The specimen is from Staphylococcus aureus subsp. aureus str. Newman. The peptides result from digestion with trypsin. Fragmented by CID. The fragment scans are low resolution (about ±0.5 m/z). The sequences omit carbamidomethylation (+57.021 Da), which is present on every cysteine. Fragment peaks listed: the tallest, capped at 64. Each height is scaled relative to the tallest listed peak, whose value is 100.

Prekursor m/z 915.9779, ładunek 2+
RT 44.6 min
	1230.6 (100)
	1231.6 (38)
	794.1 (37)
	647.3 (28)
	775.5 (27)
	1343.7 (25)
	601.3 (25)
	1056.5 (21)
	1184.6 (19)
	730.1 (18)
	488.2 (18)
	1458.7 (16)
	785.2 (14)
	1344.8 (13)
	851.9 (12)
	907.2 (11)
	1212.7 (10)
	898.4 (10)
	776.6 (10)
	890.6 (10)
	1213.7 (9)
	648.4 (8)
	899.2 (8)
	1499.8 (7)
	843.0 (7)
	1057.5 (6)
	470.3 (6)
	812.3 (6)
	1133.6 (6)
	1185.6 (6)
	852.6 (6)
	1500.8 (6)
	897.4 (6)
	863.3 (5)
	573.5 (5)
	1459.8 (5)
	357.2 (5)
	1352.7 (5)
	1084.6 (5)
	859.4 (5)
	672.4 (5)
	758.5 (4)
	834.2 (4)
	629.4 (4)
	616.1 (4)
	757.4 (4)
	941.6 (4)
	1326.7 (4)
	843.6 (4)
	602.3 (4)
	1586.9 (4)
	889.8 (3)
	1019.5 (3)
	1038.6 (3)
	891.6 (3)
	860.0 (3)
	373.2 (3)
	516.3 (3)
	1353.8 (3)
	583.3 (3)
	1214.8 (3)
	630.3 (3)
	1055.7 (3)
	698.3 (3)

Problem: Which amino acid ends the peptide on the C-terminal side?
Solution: Lysine, written K.

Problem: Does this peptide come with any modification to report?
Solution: No modifications to list.

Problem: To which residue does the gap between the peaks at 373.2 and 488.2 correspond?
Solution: The distance between the peaks is 115.0, which fits the residue mass of aspartate (D), 115.0.

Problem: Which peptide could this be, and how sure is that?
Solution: {"LMKDLPNEDKPAFGQK": "near certain, 99%"}

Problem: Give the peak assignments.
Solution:
647.3 → y6
775.5 → y7
890.6 → y8
1019.5 → y9
1133.6 → y10
1230.6 → y11
1343.7 → y12
672.4 → y12++
1458.7 → y13
730.1 → y13++
1586.9 → y14
794.1 → y14++
859.4 → y15++
373.2 → b3
488.2 → b4
601.3 → b5
698.3 → b6
941.6 → b8
1056.5 → b9
1184.6 → b10
1352.7 → b12
1499.8 → b13
629.4 → y6-H2O
757.4 → y7-H2O
758.5 → y7-NH3
1326.7 → y12-NH3
470.3 → b4-H2O
583.3 → b5-H2O
1038.6 → b9-H2O
573.5 → a5
907.2 → precursor-H2O++
602.3 → b5 isotope
648.4 → y6 isotope
776.6 → y7 isotope
891.6 → y8 isotope
1057.5 → b9 isotope
1185.6 → b10 isotope
1231.6 → y11 isotope
1344.8 → y12 isotope
1353.8 → b12 isotope
1459.8 → y13 isotope
1500.8 → b13 isotope